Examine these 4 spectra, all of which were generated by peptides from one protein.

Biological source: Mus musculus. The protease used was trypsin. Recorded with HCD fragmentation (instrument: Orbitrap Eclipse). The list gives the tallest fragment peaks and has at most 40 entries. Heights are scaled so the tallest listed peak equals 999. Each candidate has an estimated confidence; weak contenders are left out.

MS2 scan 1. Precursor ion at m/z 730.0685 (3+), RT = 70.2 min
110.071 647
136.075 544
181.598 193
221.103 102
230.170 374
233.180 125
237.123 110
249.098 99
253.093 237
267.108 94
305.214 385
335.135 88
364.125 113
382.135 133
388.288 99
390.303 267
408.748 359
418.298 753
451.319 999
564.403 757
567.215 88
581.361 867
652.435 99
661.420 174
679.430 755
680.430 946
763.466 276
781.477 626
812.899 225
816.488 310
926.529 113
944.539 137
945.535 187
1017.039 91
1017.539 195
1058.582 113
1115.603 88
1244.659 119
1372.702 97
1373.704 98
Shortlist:
- (tmtpro)-LYVTYNGQEHDIK(tmtpro): very strong
Peak annotations:
110.071  immonium H
136.075  immonium Y
249.098  internal EH-H2O
253.093  internal HD
267.108  internal EH
305.214  cleaved tag
335.135  internal YNG
364.125  internal EHD-H2O
382.135  internal EHD
390.303  a(1)
408.748  y(4)++
418.298  b(1)
451.319  y(1)
564.403  y(2)
581.361  b(2)
652.435  a(3)
661.420  y(3)-H2O
679.430  y(3)
680.430  b(3)
763.466  b(4)-H2O
781.477  b(4)
812.899  b(11)++
816.488  y(4)
926.529  b(5)-H2O
944.539  b(5)
945.535  y(5)
1058.582  b(6)
1115.603  b(7)
1244.659  y(8)
1372.702  b(9)
1373.704  b(9) isotope

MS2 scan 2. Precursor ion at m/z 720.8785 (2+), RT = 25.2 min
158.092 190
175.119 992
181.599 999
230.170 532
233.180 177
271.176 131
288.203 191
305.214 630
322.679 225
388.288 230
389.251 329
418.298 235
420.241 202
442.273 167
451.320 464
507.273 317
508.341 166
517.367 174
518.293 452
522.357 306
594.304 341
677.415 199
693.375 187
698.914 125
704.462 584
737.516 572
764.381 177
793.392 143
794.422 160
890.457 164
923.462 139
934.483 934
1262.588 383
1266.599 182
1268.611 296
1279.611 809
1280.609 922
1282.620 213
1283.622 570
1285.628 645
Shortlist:
- (tmtpro)-SDSVTEETLR: very strong
Peak annotations:
158.092  y(1)-NH3
175.119  y(1)
271.176  y(2)-NH3
288.203  y(2)
305.214  cleaved tag
389.251  y(3)
507.273  b(2)
518.293  y(4)
594.304  b(3)
693.375  b(4)
794.422  b(5)
923.462  b(6)
934.483  y(8)

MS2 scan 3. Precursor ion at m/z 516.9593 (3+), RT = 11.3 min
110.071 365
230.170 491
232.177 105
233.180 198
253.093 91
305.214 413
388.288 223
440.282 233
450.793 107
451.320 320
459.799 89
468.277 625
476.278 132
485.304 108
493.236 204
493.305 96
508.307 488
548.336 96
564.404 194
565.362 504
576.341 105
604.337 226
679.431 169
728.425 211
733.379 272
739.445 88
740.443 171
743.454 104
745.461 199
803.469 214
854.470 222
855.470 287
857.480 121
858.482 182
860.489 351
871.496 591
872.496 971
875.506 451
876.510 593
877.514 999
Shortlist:
- (tmtpro)-NGQEHDIK(tmtpro): very strong
Peak annotations:
110.071  immonium H
305.214  cleaved tag
451.320  y(1)
476.278  b(2)
493.236  b(6)++
564.404  y(2)
576.341  a(3)
604.337  b(3)
679.431  y(3)
733.379  b(4)

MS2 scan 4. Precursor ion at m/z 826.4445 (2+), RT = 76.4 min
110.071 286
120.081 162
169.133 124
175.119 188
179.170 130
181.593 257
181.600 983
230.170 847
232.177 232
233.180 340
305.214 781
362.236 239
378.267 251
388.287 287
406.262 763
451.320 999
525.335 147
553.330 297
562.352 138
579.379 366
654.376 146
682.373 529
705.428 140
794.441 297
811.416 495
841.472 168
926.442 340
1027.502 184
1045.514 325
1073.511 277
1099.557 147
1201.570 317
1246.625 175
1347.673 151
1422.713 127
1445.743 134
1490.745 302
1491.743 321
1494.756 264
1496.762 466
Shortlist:
- (tmtpro)-TFEES(fo)FQK(tmtpro): strong
Peak annotations:
120.081  immonium F
305.214  cleaved tag
378.267  a(1)
406.262  b(1)
451.320  y(1)
525.335  a(2)
553.330  b(2)
562.352  y(2)-NH3
579.379  y(2)
654.376  a(3)
682.373  b(3)
811.416  b(4)
841.472  y(4)
926.442  b(5)
1045.514  a(6)
1073.511  b(6)
1099.557  y(6)
1201.570  b(7)
1246.625  y(7)

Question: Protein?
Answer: Carbamoyl-phosphate synthase [ammonia], mitochondrial (Cps1, Q8C196).

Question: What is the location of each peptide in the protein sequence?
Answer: TFEESFQK (804-811), SDSVTEETLR (896-905), LYVTYNGQEHDIK (958-970), NGQEHDIK (963-970).

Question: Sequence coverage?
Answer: Sequence coverage: 31/1500 residues, 2%.